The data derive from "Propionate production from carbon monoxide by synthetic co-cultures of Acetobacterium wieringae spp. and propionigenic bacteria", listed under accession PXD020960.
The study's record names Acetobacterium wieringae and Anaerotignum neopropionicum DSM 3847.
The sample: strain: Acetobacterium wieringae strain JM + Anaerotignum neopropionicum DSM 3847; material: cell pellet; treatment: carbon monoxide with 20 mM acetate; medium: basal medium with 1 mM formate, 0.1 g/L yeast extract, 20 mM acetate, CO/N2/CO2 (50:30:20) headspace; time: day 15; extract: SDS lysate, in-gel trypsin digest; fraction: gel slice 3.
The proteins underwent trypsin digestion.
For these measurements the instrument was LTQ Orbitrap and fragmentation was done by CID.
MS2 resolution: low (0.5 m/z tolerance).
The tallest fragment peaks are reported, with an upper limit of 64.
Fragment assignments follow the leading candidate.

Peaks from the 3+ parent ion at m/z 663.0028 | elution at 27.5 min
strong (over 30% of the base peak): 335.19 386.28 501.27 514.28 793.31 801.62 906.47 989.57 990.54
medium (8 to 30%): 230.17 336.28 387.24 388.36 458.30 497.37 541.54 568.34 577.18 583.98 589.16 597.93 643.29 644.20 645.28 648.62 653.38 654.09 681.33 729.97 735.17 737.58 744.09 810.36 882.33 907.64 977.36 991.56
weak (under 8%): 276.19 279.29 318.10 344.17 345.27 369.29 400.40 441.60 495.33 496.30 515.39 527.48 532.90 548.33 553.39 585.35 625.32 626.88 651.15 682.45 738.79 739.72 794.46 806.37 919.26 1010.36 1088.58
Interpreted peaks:
369.29	y3-NH3+
386.28	y3+
496.30	b5-H2O+
501.27	y4+
514.28	b5+
515.39	b5+ isotope
541.54	b11++
553.39	y9++
597.93	b12++
653.38	y11++ or b13-H2O++
737.58	y13++
744.09	b14++
793.31	y6+
794.46	y6+ isotope
801.62	b15++
906.47	y7+
907.64	y7+ isotope
977.36	y8+
What it could be:
1. NKDGVPATVQAIEYDPNR (highly likely, 90%)
PTMs: none
Molecular formula: C85H135N25O30
Calculated mass: 1985.9807 Da
Protein match: Large ribosomal subunit protein uL2 (rplB, A0A136WCQ2)
Taxon: Anaerotignum neopropionicum
Measured neutral mass: 1985.987 Da
Residues the ladder does not order: N1-V5, P6-V9, E13-Y14, P16-R18